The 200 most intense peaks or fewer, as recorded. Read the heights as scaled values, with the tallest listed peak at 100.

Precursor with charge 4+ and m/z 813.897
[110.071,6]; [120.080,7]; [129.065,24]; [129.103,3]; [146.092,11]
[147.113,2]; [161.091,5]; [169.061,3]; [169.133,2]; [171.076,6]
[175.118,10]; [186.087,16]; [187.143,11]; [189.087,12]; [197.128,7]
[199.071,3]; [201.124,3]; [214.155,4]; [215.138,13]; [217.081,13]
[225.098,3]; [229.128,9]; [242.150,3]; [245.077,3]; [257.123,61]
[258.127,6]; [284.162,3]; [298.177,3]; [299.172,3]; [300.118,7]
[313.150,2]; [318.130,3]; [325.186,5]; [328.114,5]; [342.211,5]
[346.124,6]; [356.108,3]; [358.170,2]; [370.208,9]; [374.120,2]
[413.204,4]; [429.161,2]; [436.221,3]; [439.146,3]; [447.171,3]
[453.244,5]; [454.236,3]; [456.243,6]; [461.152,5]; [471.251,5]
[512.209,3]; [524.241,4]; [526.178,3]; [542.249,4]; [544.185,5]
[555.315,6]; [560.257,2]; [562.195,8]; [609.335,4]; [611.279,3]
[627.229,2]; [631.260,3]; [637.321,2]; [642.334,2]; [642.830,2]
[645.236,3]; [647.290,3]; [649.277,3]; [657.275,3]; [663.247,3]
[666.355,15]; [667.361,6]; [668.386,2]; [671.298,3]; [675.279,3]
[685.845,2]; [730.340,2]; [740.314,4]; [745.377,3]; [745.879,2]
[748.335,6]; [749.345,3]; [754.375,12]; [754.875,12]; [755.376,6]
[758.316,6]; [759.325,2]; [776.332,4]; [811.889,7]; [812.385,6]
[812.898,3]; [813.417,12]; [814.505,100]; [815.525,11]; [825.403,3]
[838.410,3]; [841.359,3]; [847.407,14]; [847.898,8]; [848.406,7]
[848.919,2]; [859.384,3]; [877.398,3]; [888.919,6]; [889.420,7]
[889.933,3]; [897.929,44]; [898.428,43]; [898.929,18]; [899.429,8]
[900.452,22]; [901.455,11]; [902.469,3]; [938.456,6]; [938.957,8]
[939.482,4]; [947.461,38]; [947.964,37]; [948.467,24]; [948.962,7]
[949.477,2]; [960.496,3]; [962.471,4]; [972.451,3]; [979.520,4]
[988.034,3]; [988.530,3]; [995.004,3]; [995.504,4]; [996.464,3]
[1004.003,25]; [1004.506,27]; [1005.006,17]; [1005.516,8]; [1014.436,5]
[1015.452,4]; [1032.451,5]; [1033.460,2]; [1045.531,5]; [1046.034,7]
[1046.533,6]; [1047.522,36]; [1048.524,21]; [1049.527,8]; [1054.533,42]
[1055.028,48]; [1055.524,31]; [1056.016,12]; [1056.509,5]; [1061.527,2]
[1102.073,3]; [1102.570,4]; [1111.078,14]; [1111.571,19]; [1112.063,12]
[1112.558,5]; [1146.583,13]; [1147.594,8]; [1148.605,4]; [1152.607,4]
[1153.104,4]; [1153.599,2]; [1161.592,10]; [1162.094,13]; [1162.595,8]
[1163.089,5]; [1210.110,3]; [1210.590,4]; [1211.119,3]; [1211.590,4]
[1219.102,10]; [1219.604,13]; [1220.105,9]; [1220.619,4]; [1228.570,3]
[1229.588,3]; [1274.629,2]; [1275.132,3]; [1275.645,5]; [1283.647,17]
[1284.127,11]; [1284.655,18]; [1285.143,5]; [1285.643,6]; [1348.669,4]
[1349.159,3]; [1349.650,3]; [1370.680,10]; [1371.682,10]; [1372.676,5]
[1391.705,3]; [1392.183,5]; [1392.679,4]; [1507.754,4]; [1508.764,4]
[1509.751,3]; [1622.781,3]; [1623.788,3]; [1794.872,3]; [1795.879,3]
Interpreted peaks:
- y1 +R, 175.12
- y5, 609.34
- y6 +G, 666.36
- y8 +SF, 900.45
- y9 +F, 1047.52
- y10 +V, 1146.58
- y11 +H, 1283.65
- y11^2, 642.33
- y12 +S, 1370.68
- y12^2, 685.85
- y13 +H, 1507.75
- y13^2, 754.38
- y14 +D, 1622.78
- y14^2, 811.89
- y15^2 +A, 847.41
- y16 +T, 1794.87
- y16^2, 897.93
- y17^2 +V, 947.46
- y18^2 +L, 1004.00
- y19^2 +T, 1054.53
- y20^2 +L, 1111.08
- y21^2 +T, 1161.59
- y22^2 +D, 1219.10
- b2 +AG, 129.07
- b3 +Q, 257.12
- b4 +L, 370.21
- b5 +T, 471.25
- b10, 1032.45
- y13-18^2, 745.38
- y15-18^2, 838.41
- y16-18^2, 888.92
- y16-17^2, 889.42
- y17-18^2, 938.46
- y17-17^2, 938.96
- y18-18^2, 995.00
- y18-17^2, 995.50
- y19-18^2, 1045.53
- y20-18^2, 1102.07
- y22-18^2, 1210.11
- y22-17^2, 1210.59
- y23-18^2, 1274.63
- b5-18, 453.24
- b10-18, 1014.44
- b12-18, 1228.57
- b23-18^2, 1211.59
- a3, 229.13
- a4, 342.21
- TS-28 internal, 161.09
- TS-18 internal, 171.08
- GQ internal, 186.09
- LT-28 internal, 187.14
- TS internal, 189.09
- LT-18 internal, 197.13
- SE-18 internal, 199.07
- VT internal, 201.12
- QL-28 internal, 214.16
- LT internal, 215.14
- SE internal, 217.08
- HS internal, 225.10
- QL internal, 242.15
- ED internal, 245.08
- GQL internal, 299.17
- TSE-18 internal, 300.12
- TSE internal, 318.13
- SEE-18 internal, 328.11
- SEE internal, 346.12
- EED-18 internal, 356.11
- EED internal, 374.12
- TSEE internal, 447.17
- SEED internal, 461.15
- immonium H, 110.07
- immonium F, 120.08
- b3 iso1, 258.13
- y11^2 iso1, 642.83
- y6 iso1, 667.36
- y13-18^2 iso1, 745.88
- y13^2 iso1, 754.88
- y13^2 iso2, 755.38
- y14^2 iso1, 812.39
- y16^2 iso1, 898.43
- y16^2 iso2, 898.93
- y16^2 iso3, 899.43
- y8 iso1, 901.46
- y17^2 iso1, 947.96
- y17^2 iso2, 948.47
- y17^2 iso3, 948.96
- y18^2 iso1, 1004.51
- y18^2 iso2, 1005.01
- y18^2 iso3, 1005.52
- b10 iso1, 1033.46
- y19-18^2 iso1, 1046.03
- y19-18^2 iso2, 1046.53
- y9 iso1, 1048.52
- y9 iso2, 1049.53
- y19^2 iso1, 1055.03
- y19^2 iso2, 1055.52
- y19^2 iso3, 1056.02
- y20-18^2 iso1, 1102.57
- y20^2 iso1, 1111.57
- y20^2 iso2, 1112.06
- y20^2 iso3, 1112.56
- y10 iso1, 1147.59
- y10 iso2, 1148.61
- y21^2 iso1, 1162.09
- y21^2 iso2, 1162.60
- y21^2 iso3, 1163.09
- y22^2 iso1, 1219.60
- y22^2 iso2, 1220.11
- y23-18^2 iso1, 1275.13
- y11 iso1, 1284.66
- y12 iso1, 1371.68
- y12 iso2, 1372.68
- y13 iso1, 1508.76
- y14 iso1, 1623.79
- y16 iso1, 1795.88
Possible peptides: {"AGQLTSEEDTLTLVTADHSHVFSFGGYTLR": "very strong, 99%"}
Elemental formula: C143H218N38O49
Backbone bonds with an ion: 22 of 29
Protein match: Intestinal-type alkaline phosphatase (ALPI, P09923)
Residues: 360-389
Protein's organism: Homo sapiens

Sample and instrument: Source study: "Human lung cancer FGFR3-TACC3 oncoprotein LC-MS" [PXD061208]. This one is from Homo sapiens. Experimental condition: strain: A549; material: cell lysate immunoprecipitate; genotype: FGFR3 overexpression; extract: anti-FLAG immunoprecipitation. Proteins were digested with trypsin. Instrument and fragmentation method: Orbitrap Exploris 480, HCD.